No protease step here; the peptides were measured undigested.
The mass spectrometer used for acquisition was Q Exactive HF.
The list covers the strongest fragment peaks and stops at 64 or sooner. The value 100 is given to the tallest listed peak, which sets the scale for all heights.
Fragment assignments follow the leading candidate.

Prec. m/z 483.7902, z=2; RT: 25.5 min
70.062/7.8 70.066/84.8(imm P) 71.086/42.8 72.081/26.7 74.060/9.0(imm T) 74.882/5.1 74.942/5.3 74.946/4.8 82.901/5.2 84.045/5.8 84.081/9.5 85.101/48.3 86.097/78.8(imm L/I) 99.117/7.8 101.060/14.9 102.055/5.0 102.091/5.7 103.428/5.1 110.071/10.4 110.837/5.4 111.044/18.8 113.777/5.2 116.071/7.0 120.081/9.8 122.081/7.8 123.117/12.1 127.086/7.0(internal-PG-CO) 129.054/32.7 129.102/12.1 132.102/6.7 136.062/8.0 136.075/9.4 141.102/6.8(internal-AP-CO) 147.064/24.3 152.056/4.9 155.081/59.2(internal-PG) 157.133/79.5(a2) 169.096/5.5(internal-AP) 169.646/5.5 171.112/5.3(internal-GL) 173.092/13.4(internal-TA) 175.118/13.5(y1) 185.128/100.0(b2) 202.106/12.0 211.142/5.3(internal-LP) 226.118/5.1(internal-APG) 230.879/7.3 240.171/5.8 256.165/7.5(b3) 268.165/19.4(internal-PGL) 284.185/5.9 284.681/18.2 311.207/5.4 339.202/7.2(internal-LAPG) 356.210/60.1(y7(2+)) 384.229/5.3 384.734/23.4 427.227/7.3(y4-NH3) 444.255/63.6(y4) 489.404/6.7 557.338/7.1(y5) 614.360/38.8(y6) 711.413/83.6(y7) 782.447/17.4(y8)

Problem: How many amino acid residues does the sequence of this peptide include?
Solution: It contains 10 residues.

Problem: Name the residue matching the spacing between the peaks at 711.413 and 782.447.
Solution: Gap of 71.034 observed, consistent with residue mass 71.037 for alanine (A).

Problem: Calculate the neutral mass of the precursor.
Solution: Neutral mass = 2 × (m/z − 1.00728) = 965.566 Da.

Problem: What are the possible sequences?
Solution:
* ALAPGLPTAR (99%)

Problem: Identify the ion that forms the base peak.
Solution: Identity of m/z 185.128: b2 - the first 2 residues (AL), charge 1+.